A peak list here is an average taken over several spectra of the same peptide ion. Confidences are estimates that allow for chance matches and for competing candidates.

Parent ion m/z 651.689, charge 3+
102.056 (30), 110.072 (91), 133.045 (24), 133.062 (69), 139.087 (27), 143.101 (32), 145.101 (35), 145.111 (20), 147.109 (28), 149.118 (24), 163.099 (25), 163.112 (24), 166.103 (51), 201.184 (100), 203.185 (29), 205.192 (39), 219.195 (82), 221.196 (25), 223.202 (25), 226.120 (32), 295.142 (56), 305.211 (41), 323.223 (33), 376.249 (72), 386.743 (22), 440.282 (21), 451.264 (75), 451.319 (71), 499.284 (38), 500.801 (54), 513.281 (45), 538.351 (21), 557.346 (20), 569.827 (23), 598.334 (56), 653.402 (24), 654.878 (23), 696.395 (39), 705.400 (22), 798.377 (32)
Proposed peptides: {"[iTRAQ8plex]-AVPVC[Carbamidomethyl]GHLGLTPQSVN": 0.90}
PTMs: an iTRAQ 8-plex tag on the N-terminus and carbamidomethylation on C5
Formula: C78[13C]7H141N24[15N]O25S
Theoretical neutral mass: 1952.0456 Da
Share of listed intensity explained: 32%
Backbone bonds with an ion: 7 of 15
From protein: 3-methyl-2-oxobutanoate hydroxymethyltransferase (panB, P31057)
Residues: 130-145
Protein's organism: Escherichia coli
Residues the ladder does not order: V2-H7, P12-V15
Marked peaks:
110.072	H immonium
133.045	C(cam) immonium
133.062	y1
305.211	intact tag
376.249	b1
513.281	b7++
569.827	b8++
598.334	b9++
654.878	b10++
696.395	b11-H2O++
705.400	b11++

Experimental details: The sample is from Escherichia coli. The spectra were recorded with HCD fragmentation.